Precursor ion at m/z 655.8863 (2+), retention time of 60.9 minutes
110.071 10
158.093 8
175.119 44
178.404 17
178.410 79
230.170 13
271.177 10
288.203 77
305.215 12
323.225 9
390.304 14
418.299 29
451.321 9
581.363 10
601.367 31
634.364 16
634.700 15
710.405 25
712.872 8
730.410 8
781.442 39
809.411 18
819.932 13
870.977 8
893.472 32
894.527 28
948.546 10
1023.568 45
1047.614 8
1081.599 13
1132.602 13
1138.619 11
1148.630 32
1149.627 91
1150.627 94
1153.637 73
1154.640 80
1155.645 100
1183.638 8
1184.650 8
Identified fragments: 175.119 y1+ +R, 288.203 y2+ +L, 601.367 y5+ +ALE, 730.410 y6+ +E, 893.472 y7+ +Y, 418.299 b1+ +(tmtpro)-I, 581.363 b2+ +Y, 710.405 b3+ +E, 781.442 b4+ +A, 894.527 b5+ +L, 1023.568 b6+ +E, 158.093 y1-NH3+, 271.177 y2-NH3+, 390.304 a1+, 305.215 whole tag
Putative IDs:
* (tmtpro)-IYEALELR	0.99
Calculated mass: 1309.7566 Da
Mass error: +1.1 ppm
Bond coverage: 7 of 7
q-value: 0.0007
Neutral mass: 1309.758 Da

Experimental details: The biological source of the sample is Homo sapiens. Sample details: strain: HCT116; material: cell lysate; extract: soluble fraction after 48-58 °C heat gradient; multiplexed treatments: water control, O-acetyl-ADP-ribose, ADP-ribose, nicotinamide, NAD, AMP (1 mM each). Cleavage enzyme: trypsin. Acquired on Orbitrap Fusion Lumos with HCD.